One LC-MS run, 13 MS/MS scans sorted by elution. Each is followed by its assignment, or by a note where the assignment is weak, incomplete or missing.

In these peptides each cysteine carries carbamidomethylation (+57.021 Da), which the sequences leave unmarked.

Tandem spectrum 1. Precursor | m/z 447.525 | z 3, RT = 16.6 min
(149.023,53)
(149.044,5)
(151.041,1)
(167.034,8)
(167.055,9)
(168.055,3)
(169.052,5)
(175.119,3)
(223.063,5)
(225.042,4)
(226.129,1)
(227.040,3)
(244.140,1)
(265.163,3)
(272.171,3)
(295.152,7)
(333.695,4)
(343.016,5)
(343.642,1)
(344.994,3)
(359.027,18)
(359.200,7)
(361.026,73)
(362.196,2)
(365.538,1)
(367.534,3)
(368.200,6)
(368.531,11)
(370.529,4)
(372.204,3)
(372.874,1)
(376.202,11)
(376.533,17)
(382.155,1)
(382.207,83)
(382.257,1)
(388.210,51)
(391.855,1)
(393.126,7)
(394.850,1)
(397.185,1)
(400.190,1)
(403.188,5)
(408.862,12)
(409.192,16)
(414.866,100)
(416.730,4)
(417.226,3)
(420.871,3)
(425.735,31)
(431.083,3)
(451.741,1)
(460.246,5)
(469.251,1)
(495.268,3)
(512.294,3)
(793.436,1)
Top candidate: S[Phospho]RS[Phospho]PSHTRPR
Reliability: high, 95%
Modified residues: phosphorylation on S1 and phosphorylation on S3
Molecular formula: C47H83N21O21P2
Theoretical neutral mass: 1339.5548 Da
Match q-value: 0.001
Protein: Serine/arginine repetitive matrix protein 1 (SRRM1, Q8IYB3)
Observed mass: 1339.553 Da
Residues whose order the peaks leave open: S1-S3, P4-S5, T7-R8
Peak assignments: 175.119: y1; 226.129: b2-H3PO4; 265.163: y4^2; 272.171: y2; 333.695: y5^2; 368.200: y6-H2O^2; 393.126: b3-H3PO4; 414.866: prec-H3PO4^3; 416.730: y7-H2O^2; 417.226: y7-NH3^2; 425.735: y7^2; 460.246: y8-H3PO4^2; 512.294: y4-NH3

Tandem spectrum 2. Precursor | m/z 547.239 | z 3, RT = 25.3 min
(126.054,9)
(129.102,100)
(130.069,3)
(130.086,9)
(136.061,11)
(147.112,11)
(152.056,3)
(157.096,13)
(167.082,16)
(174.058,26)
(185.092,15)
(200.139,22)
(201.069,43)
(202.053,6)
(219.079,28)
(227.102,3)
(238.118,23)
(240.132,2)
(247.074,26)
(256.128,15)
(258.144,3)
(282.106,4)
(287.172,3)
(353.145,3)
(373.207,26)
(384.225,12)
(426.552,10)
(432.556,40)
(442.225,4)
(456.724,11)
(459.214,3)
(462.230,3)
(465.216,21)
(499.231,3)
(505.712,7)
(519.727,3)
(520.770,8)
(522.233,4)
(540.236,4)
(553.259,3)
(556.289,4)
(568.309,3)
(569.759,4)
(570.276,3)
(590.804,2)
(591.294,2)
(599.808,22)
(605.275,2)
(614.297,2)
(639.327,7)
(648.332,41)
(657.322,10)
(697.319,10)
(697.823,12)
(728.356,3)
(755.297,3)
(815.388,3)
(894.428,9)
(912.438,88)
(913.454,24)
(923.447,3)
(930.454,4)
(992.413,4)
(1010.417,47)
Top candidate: MDPSAKPSASQS[Phospho]PEK
Reliability: high, 85%
Next best: MDPSAKPSAS[Phospho]QSPEK - very low, 10%
The peaks do not settle the modification site.
Modified residues: phosphorylation on S12
Molecular formula: C64H107N18O28PS
Theoretical neutral mass: 1638.6961 Da
Protein: Transcription factor SOX-11 (SOX11, P35716)
Observed mass: 1638.695 Da
Residues whose order the peaks leave open: M1-D2, P3-S4, P7-A9, S10-S12, P13-E14
Peak assignments (first sequence): 129.102: y1-H2O; 130.069: y2-NH3^2; 130.086: y1-NH3; 147.112: y1; 157.096: internal PS-CO; 167.082: internal PS-H2O; 185.092: internal PS; 200.139: internal AK; 219.079: a2; 227.102: internal PE; 238.118: internal PSA-H2O; 247.074: b2; 256.128: internal PSA; 258.144: y2-H2O; 287.172: internal SAK; 373.207: y3; 384.225: internal PSAK; 442.225: y4-H3PO4; 456.724: y9-H3PO4^2; 465.216: y13^3; 505.712: y9^2; 520.770: y10-H3PO4^2; 556.289: y11-H3PO4^2; 568.309: internal PSAKPS; 569.759: y10^2; 599.808: y12-H3PO4^2; 605.275: y11^2; 648.332: y13-H3PO4^2; 657.322: y6-H3PO4; 697.319: y13^2; 697.823: y13^2 M+1; 728.356: y7-H3PO4; 755.297: y6; 815.388: y8-H3PO4; 912.438: y9-H3PO4; 992.413: y9-H2O; 1010.417: y9

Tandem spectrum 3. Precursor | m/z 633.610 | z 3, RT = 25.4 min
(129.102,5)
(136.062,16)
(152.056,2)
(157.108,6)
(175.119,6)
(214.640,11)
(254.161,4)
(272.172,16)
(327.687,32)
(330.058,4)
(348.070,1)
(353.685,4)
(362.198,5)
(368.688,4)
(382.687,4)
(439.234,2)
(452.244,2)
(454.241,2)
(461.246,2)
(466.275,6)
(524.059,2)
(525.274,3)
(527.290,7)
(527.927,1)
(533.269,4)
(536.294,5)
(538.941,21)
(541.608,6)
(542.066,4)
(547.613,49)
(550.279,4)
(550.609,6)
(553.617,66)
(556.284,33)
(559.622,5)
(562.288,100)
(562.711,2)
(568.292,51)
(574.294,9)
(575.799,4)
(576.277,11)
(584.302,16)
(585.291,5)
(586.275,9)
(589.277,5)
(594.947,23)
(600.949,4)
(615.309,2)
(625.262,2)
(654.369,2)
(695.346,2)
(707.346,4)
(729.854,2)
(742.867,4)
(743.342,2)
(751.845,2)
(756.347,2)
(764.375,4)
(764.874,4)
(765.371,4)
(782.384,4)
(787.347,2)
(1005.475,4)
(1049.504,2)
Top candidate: RPAEATSS[Phospho]PTS[Phospho]PERPR
Reliability: low, 55%
Next best: RPAEAT[Phospho]SSPTS[Phospho]PERPR - very low, 15%; RPAEATS[Phospho]SPTS[Phospho]PERPR - very low, 15%
The peaks do not settle the modification site.
Protein: Multiple myeloma tumor-associated protein 2 (MMTAG2, Q9BU76)
Observed mass: 1897.808 Da
Peak assignments (first sequence): 157.108: y1-H2O; 175.119: y1; 214.640: y3^2; 254.161: b2; 272.172: y2; 327.687: y5^2; 362.198: y6-H3PO4^2; 454.241: b4; 461.246: y8-H3PO4^2; 525.274: b5; 600.949: prec-H3PO4^3; 654.369: y5; 695.346: b7-H2O; 782.384: b8-H3PO4

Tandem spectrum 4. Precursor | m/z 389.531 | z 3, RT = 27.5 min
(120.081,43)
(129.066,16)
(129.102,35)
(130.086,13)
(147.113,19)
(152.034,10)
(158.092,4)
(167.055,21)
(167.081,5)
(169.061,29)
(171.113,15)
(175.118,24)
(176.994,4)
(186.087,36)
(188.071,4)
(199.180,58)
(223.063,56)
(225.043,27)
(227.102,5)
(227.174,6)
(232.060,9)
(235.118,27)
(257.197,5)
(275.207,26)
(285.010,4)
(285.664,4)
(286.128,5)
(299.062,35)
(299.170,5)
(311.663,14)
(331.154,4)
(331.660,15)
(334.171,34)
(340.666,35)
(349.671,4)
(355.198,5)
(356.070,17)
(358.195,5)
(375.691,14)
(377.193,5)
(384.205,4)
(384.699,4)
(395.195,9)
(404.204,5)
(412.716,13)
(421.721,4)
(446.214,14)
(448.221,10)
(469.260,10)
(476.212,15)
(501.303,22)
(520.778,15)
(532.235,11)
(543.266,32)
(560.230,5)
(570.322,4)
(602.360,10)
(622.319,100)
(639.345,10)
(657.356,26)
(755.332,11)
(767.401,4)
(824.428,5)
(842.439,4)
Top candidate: ILGQSS[Phospho]PEKK
Reliability: high, 95%
Modified residues: phosphorylation on S6
Molecular formula: C47H84N13O19P
Theoretical neutral mass: 1165.5744 Da
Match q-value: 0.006
Protein: AT-rich interactive domain-containing protein 4A (ARID4A, P29374)
Observed mass: 1165.571 Da
Residues whose order the peaks leave open: G3-Q4, S5-S6, P7-E8
Peak assignments: 129.102: y1-H2O; 130.086: y1-NH3; 147.113: y1; 199.180: a2; 227.174: b2; 257.197: y2-H2O; 275.207: y2; 285.664: y5-H3PO4^2; 421.721: y8-H3PO4^2; 501.303: y4; 570.322: y5-H3PO4; 657.356: y6-H3PO4; 755.332: y6; 842.439: y8-H3PO4

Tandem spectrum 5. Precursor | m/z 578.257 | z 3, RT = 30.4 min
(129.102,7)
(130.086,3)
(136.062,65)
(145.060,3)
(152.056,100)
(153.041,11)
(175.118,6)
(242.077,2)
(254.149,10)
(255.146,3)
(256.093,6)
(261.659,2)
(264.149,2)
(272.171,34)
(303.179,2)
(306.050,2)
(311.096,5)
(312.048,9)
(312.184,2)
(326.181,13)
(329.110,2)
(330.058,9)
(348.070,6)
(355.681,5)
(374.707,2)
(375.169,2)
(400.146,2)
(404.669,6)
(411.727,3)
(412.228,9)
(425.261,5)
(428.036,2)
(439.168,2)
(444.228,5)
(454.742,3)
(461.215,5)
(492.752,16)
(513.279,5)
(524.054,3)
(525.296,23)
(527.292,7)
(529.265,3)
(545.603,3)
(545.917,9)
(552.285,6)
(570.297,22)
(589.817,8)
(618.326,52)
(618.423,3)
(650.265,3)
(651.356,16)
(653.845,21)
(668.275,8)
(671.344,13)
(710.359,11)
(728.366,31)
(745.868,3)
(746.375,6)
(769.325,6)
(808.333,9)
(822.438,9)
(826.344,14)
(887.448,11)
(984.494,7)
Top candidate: SGS[Phospho]DAGEARPPTPASPR
Reliability: high, 85%
Modified residues: phosphorylation on S3
Molecular formula: C67H110N23O29P
Theoretical neutral mass: 1731.7577 Da
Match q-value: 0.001
Protein: Signal-induced proliferation-associated protein 1 (SIPA1, Q96FS4)
Observed mass: 1731.749 Da
Residues whose order the peaks leave open: S1-G2, S3-D4, A8-R9, P10-T12, P13-S15
Peak assignments: 145.060: b2; 175.118: y1; 255.146: y2-NH3; 264.149: y5^2; 272.171: y2; 329.110: b4-H3PO4; 400.146: b5-H3PO4; 411.727: y8^2; 412.228: y4-H2O; 525.296: y10^2; 527.292: y5; 545.603: prec-H3PO4^3; 589.817: y11^2; 618.326: y12^2; 653.845: y13^2; 745.868: y15-H3PO4^2; 822.438: y8

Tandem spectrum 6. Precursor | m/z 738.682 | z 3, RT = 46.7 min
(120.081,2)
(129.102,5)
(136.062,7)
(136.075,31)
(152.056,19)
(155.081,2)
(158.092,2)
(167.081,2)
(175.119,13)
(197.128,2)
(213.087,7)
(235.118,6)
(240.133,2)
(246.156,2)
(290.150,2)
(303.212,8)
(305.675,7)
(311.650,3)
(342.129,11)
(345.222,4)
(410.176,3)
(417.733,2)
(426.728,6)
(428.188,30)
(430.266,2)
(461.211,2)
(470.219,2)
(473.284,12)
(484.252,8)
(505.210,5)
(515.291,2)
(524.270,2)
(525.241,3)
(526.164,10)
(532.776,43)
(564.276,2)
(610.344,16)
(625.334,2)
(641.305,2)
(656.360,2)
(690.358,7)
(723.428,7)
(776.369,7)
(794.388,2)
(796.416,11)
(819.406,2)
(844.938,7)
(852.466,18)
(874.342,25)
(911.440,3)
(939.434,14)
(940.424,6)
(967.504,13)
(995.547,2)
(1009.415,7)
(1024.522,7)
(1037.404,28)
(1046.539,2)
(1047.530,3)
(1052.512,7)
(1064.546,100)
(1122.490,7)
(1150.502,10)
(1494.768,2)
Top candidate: DRSS[Phospho]PPPGYIPDELHQVAR
Reliability: moderate, 80%
Next best: DRS[Phospho]SPPPGYIPDELHQVAR - very low, 15%
The peaks do not settle the modification site.
Protein: Mitogen-activated protein kinase kinase kinase 2 (MAP3K2, Q9Y2U5)
Observed mass: 2213.024 Da
Peak assignments (first sequence): 136.075: immonium Y; 155.081: internal PG; 158.092: y1-NH3; 175.119: y1; 213.087: internal PD; 246.156: y2; 305.675: y5^2; 311.650: b6-H3PO4^2; 342.129: internal PDE; 345.222: y3; 417.733: y7-H2O^2; 428.188: b4-H3PO4; 470.219: b9-H3PO4^2; 473.284: y4; 484.252: y8^2; 524.270: y9-NH3^2; 525.241: b5-H3PO4; 526.164: b4; 532.776: y9^2; 610.344: y5; 625.334: internal PPPGYI; 690.358: y12-H2O^2; 723.428: y6; 776.369: b8-H3PO4; 796.416: y14^2; 844.938: y15^2; 852.466: y7; 874.342: b8; 939.434: b9-H3PO4; 967.504: y8; 1009.415: a9; 1037.404: b9; 1046.539: y9-H2O; 1047.530: y9-NH3; 1052.512: b10-H3PO4; 1064.546: y9; 1122.490: a10; 1150.502: b10; 1494.768: y13

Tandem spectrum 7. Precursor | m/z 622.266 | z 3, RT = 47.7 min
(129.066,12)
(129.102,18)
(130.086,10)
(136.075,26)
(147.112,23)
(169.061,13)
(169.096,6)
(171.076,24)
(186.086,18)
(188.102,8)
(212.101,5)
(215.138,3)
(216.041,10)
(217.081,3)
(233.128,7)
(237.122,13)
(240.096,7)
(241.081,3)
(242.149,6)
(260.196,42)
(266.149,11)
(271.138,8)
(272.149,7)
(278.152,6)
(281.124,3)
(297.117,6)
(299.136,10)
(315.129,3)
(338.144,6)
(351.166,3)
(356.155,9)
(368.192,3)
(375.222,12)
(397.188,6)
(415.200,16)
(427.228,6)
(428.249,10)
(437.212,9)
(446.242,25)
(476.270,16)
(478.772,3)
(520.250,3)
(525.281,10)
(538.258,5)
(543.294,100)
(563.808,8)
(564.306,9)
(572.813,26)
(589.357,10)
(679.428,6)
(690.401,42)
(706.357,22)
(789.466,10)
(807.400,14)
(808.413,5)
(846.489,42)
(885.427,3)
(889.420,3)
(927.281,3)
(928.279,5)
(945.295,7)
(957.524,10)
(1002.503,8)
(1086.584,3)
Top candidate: GQESEY[Phospho]GNITYPPAMK
Reliability: moderate, 75%
Next best: GQES[Phospho]EYGNITYPPAMK - very low, 25%
The peaks do not settle the modification site.
Protein: Tyrosine-protein phosphatase non-receptor type 6 (PTPN6, P29350)
Observed mass: 1863.776 Da
Peak assignments (first sequence): 129.102: y1-H2O; 130.086: y1-NH3; 136.075: immonium Y; 147.112: y1; 169.061: b2-NH3; 186.086: b2; 216.041: immonium Y(ph); 266.149: internal PPA; 272.149: y5^2; 278.152: y2; 297.117: b3-H2O; 315.129: b3; 397.188: internal PPAM; 446.242: y4; 543.294: y5; 706.357: y6; 807.400: y7; 927.281: b8-H2O; 945.295: b8

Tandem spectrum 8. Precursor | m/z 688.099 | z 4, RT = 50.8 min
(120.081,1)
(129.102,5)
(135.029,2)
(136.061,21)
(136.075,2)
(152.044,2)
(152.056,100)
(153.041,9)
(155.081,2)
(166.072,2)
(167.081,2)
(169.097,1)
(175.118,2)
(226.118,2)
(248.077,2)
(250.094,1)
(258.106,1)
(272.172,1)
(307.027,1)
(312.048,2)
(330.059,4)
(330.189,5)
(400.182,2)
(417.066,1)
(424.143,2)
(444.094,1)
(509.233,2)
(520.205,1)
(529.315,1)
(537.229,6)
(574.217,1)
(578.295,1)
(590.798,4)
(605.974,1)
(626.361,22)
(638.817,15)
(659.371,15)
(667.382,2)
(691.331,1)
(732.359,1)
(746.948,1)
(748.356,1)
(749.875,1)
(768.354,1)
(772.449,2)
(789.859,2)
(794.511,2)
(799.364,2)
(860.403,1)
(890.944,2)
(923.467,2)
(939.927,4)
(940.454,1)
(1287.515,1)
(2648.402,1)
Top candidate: KDLSLGLDDSRTNT[Phospho]PQGVLPSSQLK
Reliability: very low, 35%
Next best: KDLSLGLDDS[Phospho]RTNTPQGVLPSSQLK - very low, 10%; KDLSLGLDDSRT[Phospho]NTPQGVLPSSQLK - very low, 5%; KDLS[Phospho]LGLDDSRTNTPQGVLPSSQLK - very low, 5%
The peaks do not settle the modification site.
Observed mass: 2748.367 Da
Peak assignments (first sequence): 129.102: y1-H2O; 226.118: b2-H2O; 330.189: y6^2; 659.371: y6; 749.875: b14-H3PO4^2; 772.449: y7; 789.859: b14-H2O^2; 890.944: b17-H3PO4^2; 939.927: b17^2; 940.454: b9-NH3

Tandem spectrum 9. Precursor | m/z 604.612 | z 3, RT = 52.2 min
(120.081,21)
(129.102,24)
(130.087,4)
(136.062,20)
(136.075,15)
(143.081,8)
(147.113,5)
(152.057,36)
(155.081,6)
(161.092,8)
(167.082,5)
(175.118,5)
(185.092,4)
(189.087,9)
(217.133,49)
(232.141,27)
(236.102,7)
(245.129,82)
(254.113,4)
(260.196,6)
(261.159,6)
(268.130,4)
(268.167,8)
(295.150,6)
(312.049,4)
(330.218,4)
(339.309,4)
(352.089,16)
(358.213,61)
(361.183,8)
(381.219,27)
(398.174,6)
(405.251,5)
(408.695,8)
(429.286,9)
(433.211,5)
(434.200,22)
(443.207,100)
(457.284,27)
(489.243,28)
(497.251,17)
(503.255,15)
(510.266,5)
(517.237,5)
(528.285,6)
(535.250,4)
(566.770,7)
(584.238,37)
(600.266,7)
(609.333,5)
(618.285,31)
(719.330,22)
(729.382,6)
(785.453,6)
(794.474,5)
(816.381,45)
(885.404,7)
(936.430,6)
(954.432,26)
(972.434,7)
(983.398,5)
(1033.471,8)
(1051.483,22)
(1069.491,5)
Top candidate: STPFIVPSS[Phospho]PTEQEGR
Reliability: high, 95%
Modified residues: phosphorylation on S9
Molecular formula: C75H119N20O30P
Theoretical neutral mass: 1810.8139 Da
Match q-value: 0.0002
Protein: TP53-binding protein 1 (TP53BP1, Q12888)
Observed mass: 1810.814 Da
Residues whose order the peaks leave open: S1-T2, P3-F4, I5-V6, P7-S8
Peak assignments: 120.081: immonium F; 161.092: a2; 167.082: internal PS-H2O; 175.118: y1; 185.092: internal PS; 189.087: b2; 232.141: y2; 245.129: y4^2; 261.159: internal FI; 268.130: b3-H2O; 352.089: internal PSS[Phospho]; 358.213: internal PFI; 361.183: y3; 408.695: y7^2; 433.211: b4; 443.207: y8-H3PO4^2; 457.284: internal PFIV; 489.243: y4; 528.285: b5-H2O; 535.250: y10-H3PO4^2; 584.238: y10^2; 600.266: y5-H2O; 618.285: y5; 719.330: y6; 816.381: y7; 885.404: y8-H3PO4; 972.434: y9-H3PO4; 983.398: y8; 1069.491: y10-H3PO4

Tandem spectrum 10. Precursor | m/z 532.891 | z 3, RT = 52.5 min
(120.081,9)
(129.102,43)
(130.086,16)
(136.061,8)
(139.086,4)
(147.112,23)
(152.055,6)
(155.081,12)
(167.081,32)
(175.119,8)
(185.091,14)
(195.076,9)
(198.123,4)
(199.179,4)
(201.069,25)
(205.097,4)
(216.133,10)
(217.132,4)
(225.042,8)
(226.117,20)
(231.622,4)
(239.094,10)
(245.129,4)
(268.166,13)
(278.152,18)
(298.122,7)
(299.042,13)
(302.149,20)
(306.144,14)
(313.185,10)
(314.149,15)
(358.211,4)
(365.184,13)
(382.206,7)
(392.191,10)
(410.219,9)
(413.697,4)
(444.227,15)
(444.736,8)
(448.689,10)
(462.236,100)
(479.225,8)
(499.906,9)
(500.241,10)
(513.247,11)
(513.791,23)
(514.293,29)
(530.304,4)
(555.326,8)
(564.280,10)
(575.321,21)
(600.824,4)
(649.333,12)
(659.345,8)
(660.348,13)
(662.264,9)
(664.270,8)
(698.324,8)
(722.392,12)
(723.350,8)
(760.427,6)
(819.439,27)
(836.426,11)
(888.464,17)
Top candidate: MS[Phospho]PSKS[Phospho]PFLPSMK
Reliability: very high, 98%
Modified residues: phosphorylation on S2 and phosphorylation on S6
Molecular formula: C64H107N15O24P2S2
Theoretical neutral mass: 1595.6530 Da
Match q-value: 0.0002
Protein: AT-rich interactive domain-containing protein 1B (ARID1B, Q8NFD5)
Observed mass: 1595.651 Da
Residues whose order the peaks leave open: M1-S2, P3-S6
Peak assignments: 120.081: immonium F; 129.102: y1-H2O; 130.086: y1-NH3; 147.112: y1; 167.081: internal PS-H2O; 185.091: internal PS; 198.123: internal SK-H2O; 201.069: b2-H3PO4; 216.133: internal SK; 217.132: internal PF-CO; 231.622: y4^2; 245.129: internal PF; 278.152: y2; 298.122: b3-H3PO4; 299.042: b2; 313.185: internal PSK; 358.211: internal PFL; 365.184: y3; 410.219: y7^2; 444.227: y4-H2O; 444.736: y8-H3PO4^2; 462.236: y4; 513.247: b5-H3PO4; 575.321: y5; 600.824: y11-H3PO4^2; 722.392: y6; 819.439: y7; 888.464: y8-H3PO4

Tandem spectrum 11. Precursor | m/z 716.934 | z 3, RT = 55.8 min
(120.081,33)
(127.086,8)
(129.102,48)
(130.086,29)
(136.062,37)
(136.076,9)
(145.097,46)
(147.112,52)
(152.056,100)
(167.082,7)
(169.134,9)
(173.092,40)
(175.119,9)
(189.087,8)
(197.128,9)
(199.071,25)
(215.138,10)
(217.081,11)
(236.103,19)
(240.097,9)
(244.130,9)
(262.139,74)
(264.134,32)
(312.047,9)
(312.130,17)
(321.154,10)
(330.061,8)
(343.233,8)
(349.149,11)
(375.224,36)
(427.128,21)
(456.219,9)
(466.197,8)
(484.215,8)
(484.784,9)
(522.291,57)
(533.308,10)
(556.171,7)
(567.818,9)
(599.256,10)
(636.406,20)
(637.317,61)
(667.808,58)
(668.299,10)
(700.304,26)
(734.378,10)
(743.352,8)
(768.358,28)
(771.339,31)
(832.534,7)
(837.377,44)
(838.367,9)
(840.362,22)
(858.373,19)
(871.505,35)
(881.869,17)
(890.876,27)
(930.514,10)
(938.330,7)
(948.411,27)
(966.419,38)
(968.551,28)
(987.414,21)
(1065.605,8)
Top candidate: ATSSHFS[Phospho]ASEES[Phospho]MDFLDK
Reliability: moderate, 75%
Next best: ATSSHFSAS[Phospho]EES[Phospho]MDFLDK - very low, 10%; ATSS[Phospho]HFSASEES[Phospho]MDFLDK - very low, 5%
The peaks do not settle the modification site.
Protein: MYND-type zinc finger-containing chromatin reader ZMYND8 (ZMYND8, Q9ULU4)
Observed mass: 2147.780 Da
Peak assignments (first sequence): 120.081: immonium F; 129.102: y1-H2O; 130.086: y1-NH3; 145.097: a2; 147.112: y1; 173.092: b2; 189.087: internal TS; 199.071: internal SE-H2O; 217.081: internal SE; 244.130: y2-H2O; 262.139: y2; 312.130: internal SSH; 375.224: y3; 456.219: a5; 484.215: b5; 522.291: y4; 637.317: y5; 700.304: b7-H3PO4; 768.358: y6; 771.339: b8-H3PO4; 837.377: y7-H3PO4; 858.373: b9-H3PO4; 966.419: y8-H3PO4; 987.414: b10-H3PO4

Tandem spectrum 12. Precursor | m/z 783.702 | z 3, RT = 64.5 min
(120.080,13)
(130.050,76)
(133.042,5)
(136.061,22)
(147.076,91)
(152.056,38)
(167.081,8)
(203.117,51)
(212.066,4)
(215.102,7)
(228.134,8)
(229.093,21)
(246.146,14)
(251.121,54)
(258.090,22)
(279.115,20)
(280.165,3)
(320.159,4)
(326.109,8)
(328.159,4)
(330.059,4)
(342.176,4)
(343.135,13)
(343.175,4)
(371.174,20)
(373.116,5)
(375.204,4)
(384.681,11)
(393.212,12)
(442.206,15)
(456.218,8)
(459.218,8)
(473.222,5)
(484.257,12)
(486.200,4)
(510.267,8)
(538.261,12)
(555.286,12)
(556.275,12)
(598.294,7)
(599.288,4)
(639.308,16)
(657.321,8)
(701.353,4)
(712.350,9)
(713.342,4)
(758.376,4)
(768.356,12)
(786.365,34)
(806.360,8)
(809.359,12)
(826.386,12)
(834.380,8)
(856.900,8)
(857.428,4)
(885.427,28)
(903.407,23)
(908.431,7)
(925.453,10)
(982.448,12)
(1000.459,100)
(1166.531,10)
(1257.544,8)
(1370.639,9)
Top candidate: FMPPPTYTEVDPCILNNNVQ
Reliability: high, 90%
Modified residues: only the fixed ones
Molecular formula: C104H157N25O33S2
Theoretical neutral mass: 2348.0817 Da
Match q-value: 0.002
Protein: Thioredoxin-interacting protein (TXNIP, Q9H3M7)
Observed mass: 2348.084 Da
Residues whose order the peaks leave open: F1-M2, P5-Y7, T8-I14, L15-N18
Peak assignments: 120.080: immonium F; 130.050: y1-NH3; 133.042: immonium C(cam); 147.076: y1; 228.134: y2-H2O; 246.146: y2; 251.121: a2; 279.115: b2; 328.159: internal NNV; 342.176: y3-H2O; 343.135: internal NNN; 371.174: internal PCI; 373.116: internal DPC; 393.212: internal PPPT; 442.206: internal NNNV; 456.218: y4-H2O; 459.218: internal PPTY; 473.222: b4; 484.257: internal PCIL; 486.200: internal DPCI; 556.275: internal PPPTY; 657.321: internal PPPTYT; 701.353: y6; 834.380: b7

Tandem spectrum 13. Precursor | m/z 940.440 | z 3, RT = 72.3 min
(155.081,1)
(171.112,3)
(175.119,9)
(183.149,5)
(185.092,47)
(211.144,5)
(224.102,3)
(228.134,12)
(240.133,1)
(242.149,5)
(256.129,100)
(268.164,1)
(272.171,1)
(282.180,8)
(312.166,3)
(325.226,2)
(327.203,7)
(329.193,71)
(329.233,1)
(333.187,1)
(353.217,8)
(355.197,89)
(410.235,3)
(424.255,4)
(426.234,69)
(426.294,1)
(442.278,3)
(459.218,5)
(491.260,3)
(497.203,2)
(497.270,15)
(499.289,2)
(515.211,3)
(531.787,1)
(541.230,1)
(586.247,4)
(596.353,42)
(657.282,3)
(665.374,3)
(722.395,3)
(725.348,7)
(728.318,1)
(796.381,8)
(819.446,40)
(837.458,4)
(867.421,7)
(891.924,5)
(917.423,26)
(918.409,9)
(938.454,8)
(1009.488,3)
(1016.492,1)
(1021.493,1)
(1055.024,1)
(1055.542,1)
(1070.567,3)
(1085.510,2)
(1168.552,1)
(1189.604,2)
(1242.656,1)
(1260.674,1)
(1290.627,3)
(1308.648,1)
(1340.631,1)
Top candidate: [Acetyl]-AAAVAAPLAAGGEEAAATTS[Phospho]VPGS[Phospho]PGLPGR
Reliability: moderate, 80%
Next best: [Acetyl]-AAAVAAPLAAGGEEAAAT[Phospho]TSVPGS[Phospho]PGLPGR - very low, 10%; [Acetyl]-AAAVAAPLAAGGEEAAATT[Phospho]SVPGS[Phospho]PGLPGR - very low, 10%
The peaks do not settle the modification site.
Protein: Leucine-rich repeat and calponin homology domain-containing protein 4 (LRCH4, O75427)
Observed mass: 2818.298 Da
Peak assignments (first sequence): 155.081: internal PG; 171.112: internal AV; 175.119: y1; 183.149: internal PL-CO; 185.092: b2; 211.144: internal PL; 228.134: a3; 240.133: internal AAP; 242.149: internal AAV; 256.129: b3; 268.164: internal PGL; 282.180: internal APL; 312.166: y3-NH3; 327.203: a4; 329.193: y3; 333.187: y7-H3PO4^2; 353.217: internal AAPL; 355.197: b4; 426.234: b5; 442.278: y4; 459.218: y9^2; 497.270: b6; 596.353: y6; 665.374: y7-H3PO4; 722.395: y8-H3PO4; 819.446: y9-H3PO4; 917.423: y9; 1016.492: y10; 1085.510: y11-H3PO4

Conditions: Source species: Homo sapiens. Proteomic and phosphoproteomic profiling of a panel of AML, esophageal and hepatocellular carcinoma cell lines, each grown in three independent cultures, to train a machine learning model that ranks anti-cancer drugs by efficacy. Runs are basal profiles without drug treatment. Recorded for this sample: material: cancer cell line. Proteins were proteolysed with trypsin. Fragmentation: HCD; instrument: Q Exactive Plus.